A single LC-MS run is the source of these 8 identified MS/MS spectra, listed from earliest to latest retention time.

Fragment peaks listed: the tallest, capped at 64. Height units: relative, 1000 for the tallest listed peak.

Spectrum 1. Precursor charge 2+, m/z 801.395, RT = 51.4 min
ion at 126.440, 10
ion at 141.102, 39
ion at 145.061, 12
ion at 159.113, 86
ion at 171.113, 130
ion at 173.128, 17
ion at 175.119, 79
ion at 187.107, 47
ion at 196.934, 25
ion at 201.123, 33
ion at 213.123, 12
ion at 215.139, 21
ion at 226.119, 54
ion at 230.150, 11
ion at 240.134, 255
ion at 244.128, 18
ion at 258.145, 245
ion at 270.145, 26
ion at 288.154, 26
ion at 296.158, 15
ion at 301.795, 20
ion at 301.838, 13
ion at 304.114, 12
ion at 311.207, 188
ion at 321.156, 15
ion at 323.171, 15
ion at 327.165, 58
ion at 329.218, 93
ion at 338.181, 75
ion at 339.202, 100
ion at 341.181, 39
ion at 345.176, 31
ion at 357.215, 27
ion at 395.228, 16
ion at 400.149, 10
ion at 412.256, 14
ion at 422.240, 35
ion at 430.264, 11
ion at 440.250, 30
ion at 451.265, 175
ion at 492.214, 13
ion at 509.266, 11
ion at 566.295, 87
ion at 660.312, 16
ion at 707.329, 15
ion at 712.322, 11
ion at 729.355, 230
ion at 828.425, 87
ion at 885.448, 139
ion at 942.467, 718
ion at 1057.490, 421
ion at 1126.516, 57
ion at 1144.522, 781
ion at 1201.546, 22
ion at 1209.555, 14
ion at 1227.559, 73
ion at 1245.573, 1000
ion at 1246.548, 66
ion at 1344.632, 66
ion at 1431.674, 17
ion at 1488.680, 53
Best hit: LGSVTSDGGVYDIYR
Posterior probability: 99%
Bonds covered: 14 of 14
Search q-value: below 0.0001
Peak identities:
ion	m/z
y1	175.119
y2	338.181
y3	451.265
y4	566.295
y5	729.355
y6	828.425
y7	885.448
y8	942.467
y9	1057.490
y10	1144.522
y11	1245.573
y12	1344.632
y13	1431.674
y14	1488.680
b2	171.113
b3	258.145
b4	357.215
b7	660.312
y2-NH3	321.156
y5-NH3	712.322
y10-H2O	1126.516
y11-H2O	1227.559
y13-H2O++	707.329
b3-H2O	240.134
b4-H2O	339.202
b5-H2O	440.250
a3	230.150
a4	329.218
int GS	145.061
int SV-CO	159.113
int VT-CO	173.128
int SV	187.107
int VT	201.123
int GSV-H2O	226.119
int GSV	244.128
int SVT-H2O	270.145
int SVT	288.154
int TSD	304.114
int GSVT	345.176

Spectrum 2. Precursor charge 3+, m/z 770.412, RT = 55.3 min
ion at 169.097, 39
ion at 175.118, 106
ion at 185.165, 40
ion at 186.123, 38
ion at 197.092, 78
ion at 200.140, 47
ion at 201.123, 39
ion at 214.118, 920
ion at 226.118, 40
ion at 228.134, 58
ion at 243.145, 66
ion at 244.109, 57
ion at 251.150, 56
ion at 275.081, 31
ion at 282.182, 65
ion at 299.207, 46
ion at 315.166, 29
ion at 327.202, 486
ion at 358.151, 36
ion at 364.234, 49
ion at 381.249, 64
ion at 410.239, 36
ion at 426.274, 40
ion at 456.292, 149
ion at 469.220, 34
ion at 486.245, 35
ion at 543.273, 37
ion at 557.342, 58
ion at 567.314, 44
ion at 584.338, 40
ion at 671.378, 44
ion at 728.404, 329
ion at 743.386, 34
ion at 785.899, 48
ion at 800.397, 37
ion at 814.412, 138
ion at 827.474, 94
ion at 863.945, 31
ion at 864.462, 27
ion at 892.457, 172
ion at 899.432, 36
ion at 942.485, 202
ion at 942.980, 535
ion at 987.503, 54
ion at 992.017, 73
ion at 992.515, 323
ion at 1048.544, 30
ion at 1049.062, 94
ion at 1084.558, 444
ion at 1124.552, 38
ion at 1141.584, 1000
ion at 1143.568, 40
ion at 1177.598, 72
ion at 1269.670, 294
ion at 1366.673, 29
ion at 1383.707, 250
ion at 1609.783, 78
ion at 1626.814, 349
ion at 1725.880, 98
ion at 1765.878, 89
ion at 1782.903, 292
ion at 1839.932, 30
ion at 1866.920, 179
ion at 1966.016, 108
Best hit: VNIVTGVGWNKGPC[Carbamidomethyl]VGNTPAIR
Posterior probability: 99%
Bonds covered: 17 of 21
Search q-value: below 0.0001
Peak identities:
ion	m/z
y1	175.118
y4	456.292
y5	557.342
y6	671.378
y7	728.404
y8	827.474
y9	987.503
y10	1084.558
y11	1141.584
y12	1269.670
y13	1383.707
y15	1626.814
y16	1725.880
y17	1782.903
y18++	942.485
y19++	992.017
y20++	1048.544
b2	214.118
b3	327.202
b4	426.274
b6	584.338
y11-NH3	1124.552
y13-NH3	1366.673
y15-NH3	1609.783
y17-NH3	1765.878
y18-NH3	1866.920
y19-NH3	1966.016
b2-NH3	197.092
b6-NH3	567.314
a2	186.123
a3	299.207
int PA	169.097
int NI-CO	200.140
int VT	201.123
int NI	228.134
int NK	243.145
int GW	244.109
int PAI	282.182
int TGVG	315.166
int GWN	358.151
int GWNK	486.245

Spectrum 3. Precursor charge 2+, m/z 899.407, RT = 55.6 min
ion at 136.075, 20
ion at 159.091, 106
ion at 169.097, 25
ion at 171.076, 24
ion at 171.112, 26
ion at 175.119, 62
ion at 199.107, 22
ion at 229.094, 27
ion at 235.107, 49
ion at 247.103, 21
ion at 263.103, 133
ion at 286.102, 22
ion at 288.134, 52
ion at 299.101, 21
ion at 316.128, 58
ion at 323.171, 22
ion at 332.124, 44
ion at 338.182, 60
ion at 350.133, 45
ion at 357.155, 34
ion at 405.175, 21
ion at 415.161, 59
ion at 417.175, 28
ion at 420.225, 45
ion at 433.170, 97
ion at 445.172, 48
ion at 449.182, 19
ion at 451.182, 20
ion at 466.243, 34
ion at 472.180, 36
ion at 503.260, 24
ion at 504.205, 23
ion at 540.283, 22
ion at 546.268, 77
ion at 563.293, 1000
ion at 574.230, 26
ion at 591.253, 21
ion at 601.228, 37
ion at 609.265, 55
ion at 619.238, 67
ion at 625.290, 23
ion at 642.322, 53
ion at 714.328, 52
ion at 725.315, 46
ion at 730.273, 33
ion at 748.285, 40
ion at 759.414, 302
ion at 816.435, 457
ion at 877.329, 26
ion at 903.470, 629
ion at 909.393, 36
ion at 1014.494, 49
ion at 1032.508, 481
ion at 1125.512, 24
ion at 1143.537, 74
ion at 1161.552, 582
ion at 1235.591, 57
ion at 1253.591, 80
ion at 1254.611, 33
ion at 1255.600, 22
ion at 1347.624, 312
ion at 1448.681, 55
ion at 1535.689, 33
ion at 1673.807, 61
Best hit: FDSTWEESGPVPGAYR
Posterior probability: 99%
Bonds covered: 12 of 15
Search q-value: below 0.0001
Peak identities:
ion	m/z
y1	175.119
y2	338.182
y4	466.243
y5	563.293
y7	759.414
y8	816.435
y9	903.470
y10	1032.508
y11	1161.552
y12	1347.624
y13	1448.681
b2	263.103
b3	350.133
b4	451.182
y5-NH3	546.268
y10-H2O	1014.494
y11-H2O	1143.537
b3-H2O	332.124
b4-H2O	433.170
b7-H2O	877.329
a2	235.107
int TW	288.134
int WE	316.128
int TWE	417.175
int WEE	445.172
int STWE	504.205
imm. Y	136.075
imm. W	159.091

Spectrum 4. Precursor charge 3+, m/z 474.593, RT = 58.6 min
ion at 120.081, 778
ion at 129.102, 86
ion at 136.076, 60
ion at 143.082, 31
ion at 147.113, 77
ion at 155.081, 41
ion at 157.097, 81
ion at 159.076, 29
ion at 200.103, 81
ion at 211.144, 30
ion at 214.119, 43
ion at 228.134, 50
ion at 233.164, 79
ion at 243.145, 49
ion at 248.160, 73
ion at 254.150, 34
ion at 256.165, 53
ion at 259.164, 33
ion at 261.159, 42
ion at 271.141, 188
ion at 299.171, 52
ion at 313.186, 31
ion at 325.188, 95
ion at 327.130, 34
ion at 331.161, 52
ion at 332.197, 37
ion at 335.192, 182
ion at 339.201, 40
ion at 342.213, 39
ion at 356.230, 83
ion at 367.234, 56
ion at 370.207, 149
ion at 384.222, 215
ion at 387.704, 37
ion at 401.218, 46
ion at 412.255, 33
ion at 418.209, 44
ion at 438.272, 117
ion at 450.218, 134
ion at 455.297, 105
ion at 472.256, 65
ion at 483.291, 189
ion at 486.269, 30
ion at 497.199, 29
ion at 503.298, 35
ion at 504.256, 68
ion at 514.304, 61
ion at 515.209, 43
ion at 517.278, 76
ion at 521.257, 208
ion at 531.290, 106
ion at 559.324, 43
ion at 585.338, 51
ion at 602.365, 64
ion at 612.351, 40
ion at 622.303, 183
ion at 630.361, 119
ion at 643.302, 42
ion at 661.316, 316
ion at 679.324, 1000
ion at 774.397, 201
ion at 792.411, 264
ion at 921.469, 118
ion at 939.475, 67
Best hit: VGAAALFLGTADSTK
Posterior probability: 99%
Bonds covered: 13 of 14
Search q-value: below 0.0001
Peak identities:
ion	m/z
y1	147.113
y2	248.160
y3	335.192
y4	450.218
y5	521.257
y6	622.303
y7	679.324
y8	792.411
y9	939.475
b2	157.097
b3	228.134
b4	299.171
b5	370.207
b6	483.291
b7	630.361
y7-H2O	661.316
y7-H2O++	331.161
y8-H2O	774.397
y8-H2O++	387.704
y9-H2O	921.469
b7-H2O	612.351
a2	129.102
a5	342.213
a6	455.297
a7	602.365
int AA	143.082
int GT	159.076
int GAA	200.103
int AAA	214.119
int LF-CO	233.164
int AAL	256.165
int LF	261.159
int GAAA	271.141
int ALF	332.197
imm. F	120.081

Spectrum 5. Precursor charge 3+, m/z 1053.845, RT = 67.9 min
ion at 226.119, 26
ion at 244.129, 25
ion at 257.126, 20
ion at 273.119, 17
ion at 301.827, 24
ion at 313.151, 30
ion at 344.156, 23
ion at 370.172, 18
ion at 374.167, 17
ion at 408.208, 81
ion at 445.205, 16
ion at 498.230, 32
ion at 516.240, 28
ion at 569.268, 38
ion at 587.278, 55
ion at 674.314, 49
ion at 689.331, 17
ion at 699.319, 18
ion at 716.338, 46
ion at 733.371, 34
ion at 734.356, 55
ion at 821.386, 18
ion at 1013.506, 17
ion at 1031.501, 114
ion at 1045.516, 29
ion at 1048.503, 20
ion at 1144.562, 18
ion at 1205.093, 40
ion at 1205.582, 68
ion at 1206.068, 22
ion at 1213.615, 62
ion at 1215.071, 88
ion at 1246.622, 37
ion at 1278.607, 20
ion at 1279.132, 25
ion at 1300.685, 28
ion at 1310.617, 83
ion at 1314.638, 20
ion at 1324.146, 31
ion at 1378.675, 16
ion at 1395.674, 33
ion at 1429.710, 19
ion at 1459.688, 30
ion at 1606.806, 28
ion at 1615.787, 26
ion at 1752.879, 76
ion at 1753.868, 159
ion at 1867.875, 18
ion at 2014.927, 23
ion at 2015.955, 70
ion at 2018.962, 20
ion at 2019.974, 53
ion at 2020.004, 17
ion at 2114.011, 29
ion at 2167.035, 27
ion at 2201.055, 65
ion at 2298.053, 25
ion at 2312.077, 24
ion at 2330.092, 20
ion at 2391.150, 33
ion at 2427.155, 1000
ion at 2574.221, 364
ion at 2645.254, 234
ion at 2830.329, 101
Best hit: AATSGQAFPQSVFDHWERLPGGSPLDSSSK
Posterior probability: 99%
Bonds covered: 16 of 29
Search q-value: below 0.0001
Peak identities:
ion	m/z
y4	408.208
y7	733.371
y11	1031.501
y12	1144.562
y13	1300.685
y14	1429.710
y15	1615.787
y16	1752.879
y17	1867.875
y18	2014.927
y19	2114.011
y20	2201.055
b3	244.129
b6	516.240
b7	587.278
b8	734.356
b18	2015.955
b23	2427.155
y11-H2O	1013.506
y19-H2O++	1048.503
y21-NH3	2312.077
y23-NH3++	1278.607
b3-H2O	226.119
b4-H2O	313.151
b5-H2O	370.172
b6-H2O	498.230
b7-H2O	569.268
b8-H2O	716.338
b23-H2O++	1205.093
b23-NH3++	1205.582
b25-NH3++	1310.617
int GQA	257.126
int SGQ	273.119
int SGQA	344.156
int TSGQ	374.167
int PQSVFD	674.314

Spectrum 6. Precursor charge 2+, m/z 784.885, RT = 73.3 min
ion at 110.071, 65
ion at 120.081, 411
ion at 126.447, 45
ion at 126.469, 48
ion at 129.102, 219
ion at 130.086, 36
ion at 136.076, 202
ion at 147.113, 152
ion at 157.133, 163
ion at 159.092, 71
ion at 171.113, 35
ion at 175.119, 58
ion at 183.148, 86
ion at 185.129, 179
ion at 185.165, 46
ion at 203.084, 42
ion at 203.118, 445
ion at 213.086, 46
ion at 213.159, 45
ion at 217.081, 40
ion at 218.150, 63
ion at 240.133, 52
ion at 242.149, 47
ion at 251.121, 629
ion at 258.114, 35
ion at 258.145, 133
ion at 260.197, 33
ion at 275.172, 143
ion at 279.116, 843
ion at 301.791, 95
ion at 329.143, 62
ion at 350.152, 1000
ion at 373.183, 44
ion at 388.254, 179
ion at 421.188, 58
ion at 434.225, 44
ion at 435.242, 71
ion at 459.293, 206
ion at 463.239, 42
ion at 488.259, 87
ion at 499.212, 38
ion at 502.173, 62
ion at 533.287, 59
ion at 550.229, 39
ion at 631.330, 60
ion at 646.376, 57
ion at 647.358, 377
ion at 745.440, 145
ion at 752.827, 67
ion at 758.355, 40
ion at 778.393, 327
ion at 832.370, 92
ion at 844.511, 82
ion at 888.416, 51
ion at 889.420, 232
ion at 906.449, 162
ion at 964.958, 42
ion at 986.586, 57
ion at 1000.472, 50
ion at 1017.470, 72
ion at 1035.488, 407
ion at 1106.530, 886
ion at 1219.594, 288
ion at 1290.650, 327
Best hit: FMAIAEQMGMALQK
Posterior probability: 99%
Bonds covered: 11 of 13
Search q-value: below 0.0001
Peak identities:
ion	m/z
y1	147.113
y2	275.172
y3	388.254
y4	459.293
y6	647.358
y7	778.393
y8	906.449
y9	1035.488
y10	1106.530
y12	1290.650
b2	279.116
b3	350.152
b4	463.239
y1-H2O	129.102
y1-NH3	130.086
y2-NH3	258.145
y8-NH3	889.420
a2	251.121
a4	435.242
int AI-CO	157.133
int AI	185.129
int MA	203.084
int LQ	242.149
int AEQ	329.143
imm. F	120.081

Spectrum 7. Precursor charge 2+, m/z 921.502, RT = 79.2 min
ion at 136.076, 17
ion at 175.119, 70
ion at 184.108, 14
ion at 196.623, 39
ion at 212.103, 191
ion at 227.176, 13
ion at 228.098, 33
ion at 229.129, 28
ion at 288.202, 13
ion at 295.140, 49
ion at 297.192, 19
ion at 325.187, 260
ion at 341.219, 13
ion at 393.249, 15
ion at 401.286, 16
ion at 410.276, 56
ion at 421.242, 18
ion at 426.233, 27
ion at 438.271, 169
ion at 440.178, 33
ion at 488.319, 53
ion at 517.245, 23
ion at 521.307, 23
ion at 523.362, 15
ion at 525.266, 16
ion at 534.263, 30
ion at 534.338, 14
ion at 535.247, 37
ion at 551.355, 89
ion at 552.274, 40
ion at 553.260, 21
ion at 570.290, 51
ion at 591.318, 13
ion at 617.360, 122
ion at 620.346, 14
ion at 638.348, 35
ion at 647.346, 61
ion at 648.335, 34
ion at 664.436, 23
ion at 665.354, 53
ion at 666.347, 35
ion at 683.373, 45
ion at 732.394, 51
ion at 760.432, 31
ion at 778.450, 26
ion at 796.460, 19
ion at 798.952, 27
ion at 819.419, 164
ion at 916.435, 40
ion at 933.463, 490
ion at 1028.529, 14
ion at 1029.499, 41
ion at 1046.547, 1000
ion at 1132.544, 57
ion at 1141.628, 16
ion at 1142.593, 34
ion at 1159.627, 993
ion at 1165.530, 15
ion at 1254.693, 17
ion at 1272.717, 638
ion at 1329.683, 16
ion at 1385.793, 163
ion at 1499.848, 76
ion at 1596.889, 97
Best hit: GSTPNLLILNSDESLLR
Posterior probability: 99%
Bonds covered: 14 of 16
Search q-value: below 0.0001
Peak identities:
ion	m/z
y1	175.119
y2	288.202
y3	401.286
y4	488.319
y5	617.360
y6	732.394
y7	819.419
y8	933.463
y9	1046.547
y10	1159.627
y11	1272.717
y12	1385.793
y13	1499.848
y14	1596.889
y14++	798.952
b6	570.290
b7	683.373
b8	796.460
y8-NH3	916.435
y9-H2O	1028.529
y10-H2O	1141.628
y10-NH3	1142.593
y11-H2O	1254.693
b3-H2O	228.098
b5-NH3	440.178
b6-H2O	552.274
b6-NH3	553.260
b7-H2O	665.354
b7-NH3	666.347
b8-H2O	778.450
int PN-CO	184.108
int PN	212.103
int LL	227.176
int PNL	325.187
int NLL	341.219
int TPNL	426.233
int PNLL	438.271
int PNLLI	551.355
int PNLLIL	664.436

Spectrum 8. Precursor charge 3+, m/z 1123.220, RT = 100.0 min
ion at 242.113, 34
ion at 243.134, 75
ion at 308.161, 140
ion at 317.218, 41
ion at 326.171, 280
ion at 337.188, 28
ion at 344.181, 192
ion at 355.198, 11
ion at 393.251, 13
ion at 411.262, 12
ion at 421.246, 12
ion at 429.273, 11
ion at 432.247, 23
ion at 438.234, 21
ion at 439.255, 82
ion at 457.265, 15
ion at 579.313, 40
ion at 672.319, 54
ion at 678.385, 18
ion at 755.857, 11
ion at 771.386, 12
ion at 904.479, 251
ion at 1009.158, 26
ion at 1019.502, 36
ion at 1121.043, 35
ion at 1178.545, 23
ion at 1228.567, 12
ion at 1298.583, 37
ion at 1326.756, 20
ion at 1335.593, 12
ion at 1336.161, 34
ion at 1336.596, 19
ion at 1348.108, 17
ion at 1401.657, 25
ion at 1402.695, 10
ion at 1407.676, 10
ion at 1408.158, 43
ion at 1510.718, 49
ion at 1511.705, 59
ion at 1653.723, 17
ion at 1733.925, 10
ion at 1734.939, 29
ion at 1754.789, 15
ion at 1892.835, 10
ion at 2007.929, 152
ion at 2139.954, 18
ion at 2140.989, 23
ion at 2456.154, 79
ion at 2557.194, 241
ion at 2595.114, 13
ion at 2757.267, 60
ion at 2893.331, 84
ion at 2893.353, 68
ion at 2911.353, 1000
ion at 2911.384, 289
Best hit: EITLPGSITTDVTTAIEDYGRDDPEVFDVAK
Posterior probability: 99%
Bonds covered: 15 of 30
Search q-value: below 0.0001
Peak identities:
ion	m/z
y3	317.218
y4	432.247
y5	579.313
y6	678.385
y8	904.479
y9	1019.502
y13	1510.718
y13++	755.857
y15	1754.789
y19	2140.989
y22	2456.154
y22++	1228.567
y23	2557.194
y26++	1407.676
y27	2911.384
b2	243.134
b3	344.181
b4	457.265
y27-H2O	2893.353
b3-H2O	326.171
b4-H2O	439.255
a4	429.273
int PGS	242.113
int LPGS	355.198

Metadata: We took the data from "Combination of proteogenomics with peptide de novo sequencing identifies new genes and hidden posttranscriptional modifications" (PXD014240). Taxonomy: Sordaria macrospora. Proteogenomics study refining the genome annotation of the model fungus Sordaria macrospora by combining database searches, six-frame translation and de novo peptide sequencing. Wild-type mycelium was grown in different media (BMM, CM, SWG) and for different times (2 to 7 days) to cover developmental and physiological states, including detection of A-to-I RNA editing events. Experimental condition: strain: R19027 (wild type); genotype: wild type; genome: PRJNA391581; material: mycelium; time: 7 days; medium: BMM liquid medium; method: trypsin digestion, pH 8. Proteins were subjected to digestion with trypsin.